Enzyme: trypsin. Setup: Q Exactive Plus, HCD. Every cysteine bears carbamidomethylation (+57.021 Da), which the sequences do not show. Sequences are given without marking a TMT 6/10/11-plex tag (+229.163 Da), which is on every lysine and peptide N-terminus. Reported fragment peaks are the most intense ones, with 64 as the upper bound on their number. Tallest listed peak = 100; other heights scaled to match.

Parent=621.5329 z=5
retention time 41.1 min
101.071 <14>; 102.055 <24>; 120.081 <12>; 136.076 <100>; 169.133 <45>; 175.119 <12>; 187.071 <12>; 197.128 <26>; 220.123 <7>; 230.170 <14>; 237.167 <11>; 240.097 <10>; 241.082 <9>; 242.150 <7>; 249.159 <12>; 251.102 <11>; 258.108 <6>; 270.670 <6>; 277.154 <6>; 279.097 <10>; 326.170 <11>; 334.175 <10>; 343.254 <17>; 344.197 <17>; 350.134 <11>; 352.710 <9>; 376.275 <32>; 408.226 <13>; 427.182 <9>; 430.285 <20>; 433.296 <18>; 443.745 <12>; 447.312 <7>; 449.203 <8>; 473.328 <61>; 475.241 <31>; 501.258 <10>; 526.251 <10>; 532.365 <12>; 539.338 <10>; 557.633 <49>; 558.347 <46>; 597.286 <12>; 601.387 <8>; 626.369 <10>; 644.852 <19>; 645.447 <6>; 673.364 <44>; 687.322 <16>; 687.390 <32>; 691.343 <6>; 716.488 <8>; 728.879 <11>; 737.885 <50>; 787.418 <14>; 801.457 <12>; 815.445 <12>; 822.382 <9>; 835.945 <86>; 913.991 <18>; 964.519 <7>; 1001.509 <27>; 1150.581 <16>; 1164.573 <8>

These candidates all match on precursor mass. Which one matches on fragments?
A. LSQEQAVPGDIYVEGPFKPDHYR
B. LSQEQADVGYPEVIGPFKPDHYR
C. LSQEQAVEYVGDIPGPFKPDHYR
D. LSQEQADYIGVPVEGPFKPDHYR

D - LSQEQADYIGVPVEGPFKPDHYR. The number of matched b and y ions is 12 for A, 11 for B, 13 for C and 17 for D.

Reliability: secure, 99%
Fragment annotation: 136.08 is imm(Y), 835.95 is y12(2+), 737.89 is y10(2+), 557.63 is y12(3+), 558.35 is b3, 169.13 is int VP-CO, 673.36 is y9(2+), 687.39 is b4, 475.24 is y3, 1001.51 is b7, 197.13 is int VP, 102.06 is imm(E), 430.29 is b2, 644.85 is y8(2+), 913.99 is y14(2+), 343.25 is b1, 687.32 is y5, 230.17 is intact tag, 101.07 is imm(Q), 787.42 is y11(2+), 120.08 is imm(F), 249.16 is int YI-CO, 187.07 is int AD, 175.12 is y1, 815.45 is b5, 350.13 is int ADY, 251.10 is int DY-CO, 728.88 is y10-H2O(2+), 326.17 is int PVE, 279.10 is int DY, 334.18 is int YIG, 240.10 is int QE-H2O, 1164.57 is b8, 449.20 is int DYIG, 277.15 is int YI, 258.11 is int QE